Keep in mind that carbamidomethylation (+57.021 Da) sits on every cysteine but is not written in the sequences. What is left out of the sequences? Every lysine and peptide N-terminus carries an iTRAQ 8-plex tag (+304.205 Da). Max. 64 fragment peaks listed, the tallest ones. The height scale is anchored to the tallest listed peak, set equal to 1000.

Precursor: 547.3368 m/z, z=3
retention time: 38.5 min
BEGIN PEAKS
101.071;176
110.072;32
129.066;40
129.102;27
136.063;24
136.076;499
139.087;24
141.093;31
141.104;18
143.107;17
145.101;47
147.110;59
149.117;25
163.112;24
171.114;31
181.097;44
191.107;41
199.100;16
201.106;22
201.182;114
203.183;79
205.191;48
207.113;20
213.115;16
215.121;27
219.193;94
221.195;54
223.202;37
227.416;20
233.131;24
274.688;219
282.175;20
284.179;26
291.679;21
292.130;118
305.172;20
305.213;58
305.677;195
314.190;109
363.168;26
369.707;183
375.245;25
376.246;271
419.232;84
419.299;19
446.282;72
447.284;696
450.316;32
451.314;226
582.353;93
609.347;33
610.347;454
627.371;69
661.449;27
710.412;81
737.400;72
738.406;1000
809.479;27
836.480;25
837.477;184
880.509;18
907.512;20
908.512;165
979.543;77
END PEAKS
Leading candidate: AAYQVAALPK
Estimated probability: 99%
Modifications: only the fixed ones; Elemental formula: C62[13C]14H126N18[15N]2O19; Monoisotopic mass: 1638.9919 Da; Precursor mass error: -2.0 ppm; Explained intensity: 68%
Ion assignments: 101.07: Q immonium, 136.08: Y immonium, 171.11: internal VA, 274.69: y2++, 292.13: internal YQ, 305.21: whole tag, 376.25: b1, 447.28: b2, 451.31: y1, 582.35: a3, 610.35: b3, 661.45: y3, 710.41: a4, 738.41: b4, 809.48: a5, 837.48: b5, 880.51: a6, 908.51: b6, 979.54: b7

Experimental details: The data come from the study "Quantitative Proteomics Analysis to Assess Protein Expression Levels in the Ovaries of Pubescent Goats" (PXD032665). In terms of species, the sample is from Capra hircus. Recorded for this sample: strain: Anhui white goat; material: ovary; itraq mix: prepubertal and pubertal ovaries. The proteins were cleaved with trypsin. MS/MS acquired on Q Exactive HF.